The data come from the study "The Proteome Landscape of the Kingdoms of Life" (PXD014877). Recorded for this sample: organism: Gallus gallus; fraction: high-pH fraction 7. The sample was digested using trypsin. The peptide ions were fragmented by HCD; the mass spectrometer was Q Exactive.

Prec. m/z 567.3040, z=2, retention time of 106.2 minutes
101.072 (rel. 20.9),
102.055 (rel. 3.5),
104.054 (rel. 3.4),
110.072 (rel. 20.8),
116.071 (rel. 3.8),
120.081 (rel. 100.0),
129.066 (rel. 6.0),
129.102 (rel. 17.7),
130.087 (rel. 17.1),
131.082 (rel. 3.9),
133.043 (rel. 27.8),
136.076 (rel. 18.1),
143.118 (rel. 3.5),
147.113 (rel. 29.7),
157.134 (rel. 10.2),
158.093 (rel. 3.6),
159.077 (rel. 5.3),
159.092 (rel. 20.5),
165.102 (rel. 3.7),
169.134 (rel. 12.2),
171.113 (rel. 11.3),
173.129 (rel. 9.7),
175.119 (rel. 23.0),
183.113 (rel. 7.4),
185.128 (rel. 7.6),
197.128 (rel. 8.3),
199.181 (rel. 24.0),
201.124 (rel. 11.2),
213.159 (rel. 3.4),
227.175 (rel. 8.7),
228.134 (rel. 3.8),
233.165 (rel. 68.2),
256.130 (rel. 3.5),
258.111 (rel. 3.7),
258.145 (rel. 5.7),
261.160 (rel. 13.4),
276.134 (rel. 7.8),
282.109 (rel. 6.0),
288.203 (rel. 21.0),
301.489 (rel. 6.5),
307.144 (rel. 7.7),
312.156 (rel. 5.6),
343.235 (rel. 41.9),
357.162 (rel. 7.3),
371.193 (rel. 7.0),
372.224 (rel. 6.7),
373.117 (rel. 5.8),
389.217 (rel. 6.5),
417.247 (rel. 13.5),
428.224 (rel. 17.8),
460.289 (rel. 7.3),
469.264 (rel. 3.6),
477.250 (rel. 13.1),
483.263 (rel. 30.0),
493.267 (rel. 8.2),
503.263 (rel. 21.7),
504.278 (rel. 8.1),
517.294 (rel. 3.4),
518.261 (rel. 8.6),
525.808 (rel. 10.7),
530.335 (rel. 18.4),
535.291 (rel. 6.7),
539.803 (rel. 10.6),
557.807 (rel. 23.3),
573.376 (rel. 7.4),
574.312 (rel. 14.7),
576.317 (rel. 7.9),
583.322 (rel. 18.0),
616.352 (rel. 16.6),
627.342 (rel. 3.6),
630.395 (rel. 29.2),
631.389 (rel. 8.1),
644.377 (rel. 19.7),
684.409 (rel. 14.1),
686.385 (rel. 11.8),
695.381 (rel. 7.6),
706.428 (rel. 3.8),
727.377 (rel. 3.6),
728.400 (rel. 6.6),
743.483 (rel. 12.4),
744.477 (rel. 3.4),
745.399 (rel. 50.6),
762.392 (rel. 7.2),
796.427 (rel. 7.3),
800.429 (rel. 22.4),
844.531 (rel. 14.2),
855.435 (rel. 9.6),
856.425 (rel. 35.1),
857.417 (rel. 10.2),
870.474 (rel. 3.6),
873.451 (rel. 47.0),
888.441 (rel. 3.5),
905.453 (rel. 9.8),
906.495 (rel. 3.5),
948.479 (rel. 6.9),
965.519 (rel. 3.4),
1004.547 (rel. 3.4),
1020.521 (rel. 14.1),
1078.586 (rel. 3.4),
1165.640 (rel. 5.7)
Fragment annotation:
147.113  y1 +K
343.235  y3 +PV
503.263  y4 +C(cam)
616.352  y5 +L
745.399  y6 +E
873.451  y7 +Q
1020.521  y8 +F
261.160  b2 +LF
389.217  b3 +Q
518.261  b4 +E
129.102  y1-18
130.087  y1-17
727.377  y6-18
855.435  y7-18
856.425  y7-17
428.224  y7-18^2
233.165  a2
357.162  int. C(cam)PV
371.193  int. QEL
101.072  imm. Q
102.055  imm. E
120.081  imm. F
133.043  imm. C(cam)
Call: LFQELC(cam)PVK [almost certain, 99%]
Mods: carbamidomethylation on C6 | Calculated monoisotopic mass: 1132.5951 Da | Precursor error: -1.4 ppm | Cleavages seen: 7 of 8 | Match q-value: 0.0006 | Organism: Gallus gallus | Measured neutral mass: 1132.593 Da